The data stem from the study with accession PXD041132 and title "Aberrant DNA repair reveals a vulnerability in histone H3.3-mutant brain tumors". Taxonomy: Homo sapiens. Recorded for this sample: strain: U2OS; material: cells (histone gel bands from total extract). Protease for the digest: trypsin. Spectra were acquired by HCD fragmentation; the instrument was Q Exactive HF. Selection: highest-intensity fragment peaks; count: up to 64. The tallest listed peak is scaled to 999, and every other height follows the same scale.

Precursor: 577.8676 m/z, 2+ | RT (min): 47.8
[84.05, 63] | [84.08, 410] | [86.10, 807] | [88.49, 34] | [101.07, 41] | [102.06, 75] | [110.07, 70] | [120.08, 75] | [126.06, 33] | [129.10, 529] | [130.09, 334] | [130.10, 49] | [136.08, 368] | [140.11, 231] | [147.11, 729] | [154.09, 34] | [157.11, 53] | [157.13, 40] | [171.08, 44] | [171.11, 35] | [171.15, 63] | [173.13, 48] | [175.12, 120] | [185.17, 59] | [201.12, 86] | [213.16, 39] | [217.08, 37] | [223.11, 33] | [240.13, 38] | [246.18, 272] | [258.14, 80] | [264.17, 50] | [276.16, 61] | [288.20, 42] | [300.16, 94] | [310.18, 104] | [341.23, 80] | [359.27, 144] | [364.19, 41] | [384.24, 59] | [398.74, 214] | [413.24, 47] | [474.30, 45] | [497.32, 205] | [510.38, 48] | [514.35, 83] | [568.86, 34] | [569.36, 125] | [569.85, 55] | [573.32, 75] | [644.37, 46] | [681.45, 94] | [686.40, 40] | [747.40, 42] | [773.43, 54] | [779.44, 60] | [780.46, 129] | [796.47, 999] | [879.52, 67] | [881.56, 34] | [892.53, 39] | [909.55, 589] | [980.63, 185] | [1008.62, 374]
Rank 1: RQVLK(prop)DLVK
Reliability: 90%
Modified residues: propionylation on K5 | Molecular formula: C52H95N15O14 | Theoretical neutral mass: 1153.7183 Da | Precursor mass error: +2.0 ppm | Cleavages seen: 6 of 8 | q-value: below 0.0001 | Neutral mass: 1153.721 Da | Order not fixed by the main ion series: R1-V3
Fragment annotation: 147.11 = y1; 246.18 = y2; 359.27 = y3; 474.30 = y4; 384.24 = b3; 497.32 = b4; 681.45 = b5; 341.23 = b5++; 796.47 = b6; 398.74 = b6++; 909.55 = b7; 1008.62 = b8; 129.10 = y1-H2O; 130.09 = y1-NH3; 779.44 = b6-NH3; 892.53 = b7-NH3; 881.56 = a7; 980.63 = a8; 568.86 = parent-H2O++; 569.36 = parent-NH3++; 185.17 = internal VL-CO; 213.16 = internal VL; 300.16 = internal K(prop)D; 413.24 = internal LK(prop)D; 84.05 = immonium Q-NH3; 84.08 = immonium K-NH3; 86.10 = immonium L/I; 101.07 = immonium Q